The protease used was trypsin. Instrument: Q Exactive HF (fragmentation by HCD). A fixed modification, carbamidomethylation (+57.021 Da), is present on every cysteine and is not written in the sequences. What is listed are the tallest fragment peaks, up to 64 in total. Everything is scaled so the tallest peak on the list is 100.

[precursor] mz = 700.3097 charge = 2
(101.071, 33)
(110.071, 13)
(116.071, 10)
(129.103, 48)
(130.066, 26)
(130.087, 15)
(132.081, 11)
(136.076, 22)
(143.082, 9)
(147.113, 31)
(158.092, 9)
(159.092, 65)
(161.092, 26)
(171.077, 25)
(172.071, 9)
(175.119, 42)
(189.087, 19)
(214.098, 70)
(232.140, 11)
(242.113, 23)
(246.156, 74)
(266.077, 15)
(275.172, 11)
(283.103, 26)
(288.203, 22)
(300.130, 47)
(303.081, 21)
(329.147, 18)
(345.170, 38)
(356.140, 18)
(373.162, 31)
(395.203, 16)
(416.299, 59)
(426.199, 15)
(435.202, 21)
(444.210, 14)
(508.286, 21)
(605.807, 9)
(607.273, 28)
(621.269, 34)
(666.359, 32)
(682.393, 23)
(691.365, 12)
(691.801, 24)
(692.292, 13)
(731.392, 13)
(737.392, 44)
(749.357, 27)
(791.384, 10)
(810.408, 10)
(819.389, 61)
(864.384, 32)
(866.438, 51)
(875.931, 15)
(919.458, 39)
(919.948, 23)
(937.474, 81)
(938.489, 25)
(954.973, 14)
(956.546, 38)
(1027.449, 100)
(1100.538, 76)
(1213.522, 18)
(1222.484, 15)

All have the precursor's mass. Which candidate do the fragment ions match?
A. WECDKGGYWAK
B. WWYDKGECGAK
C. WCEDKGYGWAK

Pick B, WWYDKGECGAK. b and y ions with a match: 3 for A, 10 for B and 3 for C.

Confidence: very high, 99%
Fragment annotation:
m/z 129.103: y1-H2O
m/z 130.087: y1-NH3
m/z 136.076: immonium Y
m/z 147.113: y1
m/z 159.092: immonium W
m/z 275.172: y3
m/z 345.170: a2
m/z 373.162: b2
m/z 435.202: y4
m/z 607.273: y10 2+
m/z 621.269: y6
m/z 691.801: p-NH3 2+
m/z 749.357: y7
m/z 864.384: y8
m/z 1027.449: y9
m/z 1213.522: y10